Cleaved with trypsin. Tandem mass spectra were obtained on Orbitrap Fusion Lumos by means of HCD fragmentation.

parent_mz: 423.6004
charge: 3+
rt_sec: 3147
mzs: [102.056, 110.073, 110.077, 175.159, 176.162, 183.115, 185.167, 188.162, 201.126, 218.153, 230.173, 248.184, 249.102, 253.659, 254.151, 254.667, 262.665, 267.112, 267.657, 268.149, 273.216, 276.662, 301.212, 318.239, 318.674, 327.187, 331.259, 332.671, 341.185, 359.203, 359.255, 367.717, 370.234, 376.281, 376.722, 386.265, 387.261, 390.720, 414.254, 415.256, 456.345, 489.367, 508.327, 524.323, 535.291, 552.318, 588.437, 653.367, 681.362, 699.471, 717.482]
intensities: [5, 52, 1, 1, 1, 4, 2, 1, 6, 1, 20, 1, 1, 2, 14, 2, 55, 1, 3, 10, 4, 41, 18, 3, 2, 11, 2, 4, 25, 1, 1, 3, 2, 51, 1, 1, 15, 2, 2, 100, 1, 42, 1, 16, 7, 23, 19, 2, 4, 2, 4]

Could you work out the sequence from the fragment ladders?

Precursor m/z 423.6004, charge 3+, neutral mass 1267.779 Da.

With water plus a proton (19.018) as the starting point, the y ladder from the C-terminus reads:
y1 376.281: +357.263 = K(+229.16)
y2 489.367: +113.086 = L/I
y3 588.437: +99.070 = V
y4 717.482: +129.045 = E
Final y -> MH+: 551.30 = an unread stretch

Here is the b series, read from the N-terminus and starting from a proton (1.007):
b1 301.212: +300.205 = A with the terminal +229.16
b2 415.256: +114.044 = N
b3 552.318: +137.062 = H
b4 681.362: +129.044 = E
Subtracting water and the last b ion from MH+: 569.41 = an unread stretch

The matching sequence is [+229.1629]-ANHEVIK[+229.1629], which has a calculated mass of 1267.765 Da. The masses do not tell L from I, so that choice is not read from the ladders.

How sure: firm, 99%
Annotated peaks: 415.256 -> b(2); 110.073 -> Imm-H; 376.281 -> y(1); 489.367 -> y(2); 276.662 -> b(3)(2+); 341.185 -> b(4)(2+); 552.318 -> b(3); 230.173 -> tag ion; 588.437 -> y(3); 301.212 -> b(1); 524.323 -> a(3); 387.261 -> a(2); 268.149 -> b(3)-NH3(2+); 535.291 -> b(3)-NH3; 102.056 -> Imm-E; 681.362 -> b(4); 332.671 -> b(4)-NH3(2+); 273.216 -> a(1); 717.482 -> y(4); 267.657 -> b(3)-H2O(2+); 699.471 -> y(4)-H2O; 653.367 -> a(4); 390.720 -> b(5)(2+); 359.255 -> y(1)-NH3; 249.102 -> int. HE-H2O; 267.112 -> int. HE